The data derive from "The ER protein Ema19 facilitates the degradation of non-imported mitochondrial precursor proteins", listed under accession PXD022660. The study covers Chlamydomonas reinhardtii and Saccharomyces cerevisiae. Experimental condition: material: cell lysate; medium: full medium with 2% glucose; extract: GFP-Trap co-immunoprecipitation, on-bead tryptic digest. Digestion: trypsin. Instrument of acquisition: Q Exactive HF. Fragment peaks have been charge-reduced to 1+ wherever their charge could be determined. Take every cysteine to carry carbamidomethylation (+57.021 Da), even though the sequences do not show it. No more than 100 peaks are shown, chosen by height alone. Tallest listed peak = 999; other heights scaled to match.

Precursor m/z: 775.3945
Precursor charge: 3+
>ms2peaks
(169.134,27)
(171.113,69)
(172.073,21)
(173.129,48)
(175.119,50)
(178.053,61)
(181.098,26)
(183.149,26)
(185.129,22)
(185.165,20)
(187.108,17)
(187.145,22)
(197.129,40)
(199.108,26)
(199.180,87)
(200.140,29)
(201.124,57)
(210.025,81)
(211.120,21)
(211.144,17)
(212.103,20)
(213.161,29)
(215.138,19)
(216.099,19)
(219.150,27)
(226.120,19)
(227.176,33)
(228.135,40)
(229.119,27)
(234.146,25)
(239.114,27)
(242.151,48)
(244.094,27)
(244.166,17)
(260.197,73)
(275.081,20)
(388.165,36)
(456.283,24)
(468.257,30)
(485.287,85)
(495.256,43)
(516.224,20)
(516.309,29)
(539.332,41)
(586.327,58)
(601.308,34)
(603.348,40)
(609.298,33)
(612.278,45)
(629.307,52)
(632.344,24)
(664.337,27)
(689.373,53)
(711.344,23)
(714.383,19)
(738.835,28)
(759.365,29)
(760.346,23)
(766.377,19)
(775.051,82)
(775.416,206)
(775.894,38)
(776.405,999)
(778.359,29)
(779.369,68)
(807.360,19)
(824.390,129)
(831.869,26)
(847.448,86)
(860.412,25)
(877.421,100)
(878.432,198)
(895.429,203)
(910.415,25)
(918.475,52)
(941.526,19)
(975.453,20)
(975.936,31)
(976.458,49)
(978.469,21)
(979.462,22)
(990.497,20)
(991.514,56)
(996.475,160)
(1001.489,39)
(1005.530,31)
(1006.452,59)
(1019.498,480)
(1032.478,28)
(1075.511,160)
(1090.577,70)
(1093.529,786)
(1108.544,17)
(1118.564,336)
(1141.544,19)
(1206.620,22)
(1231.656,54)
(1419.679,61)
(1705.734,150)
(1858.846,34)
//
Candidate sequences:
- AAVCNIFKDVLPTANTNNFSK	high
Formula: C102H162N28O32S | Share of listed intensity explained: 46% | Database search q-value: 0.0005 | Source protein: tRNA pseudouridine(38/39) synthase (DEG1, P31115) | Residues: 378-398 | Protein's organism: Saccharomyces cerevisiae | Residues the ladder does not order: A1-V3, C4-N5, F7-D9, N15-T16, N18-F19, S20-K21
What each peak is: y2 = 234.146; y4 = 495.256; y5 = 609.298; y7 = 824.390; y8 = 895.429; y9 = 996.475; y10 = 1093.529; y11 = 1206.620; b3 = 242.151; b5 = 516.224; b6 = 629.307; b9 = 1019.498; b10 = 1118.564; b11 = 1231.656; y7-NH3 = 807.360; y8-H2O = 877.421; y9-H2O = 978.469; y10-H2O = 1075.511; b6-NH3 = 612.278; b9-H2O = 1001.489; a10 = 1090.577; AV internal = 171.113; PT-H2O internal = 181.098; LP-CO internal = 183.149; VL-CO internal = 185.165; PT internal = 199.108; NI-CO internal = 200.140; LP internal = 211.144; VL internal = 213.161; NT internal = 216.099; NI internal = 228.135; CN internal = 275.081; CNI internal = 388.165; KDVL internal = 456.283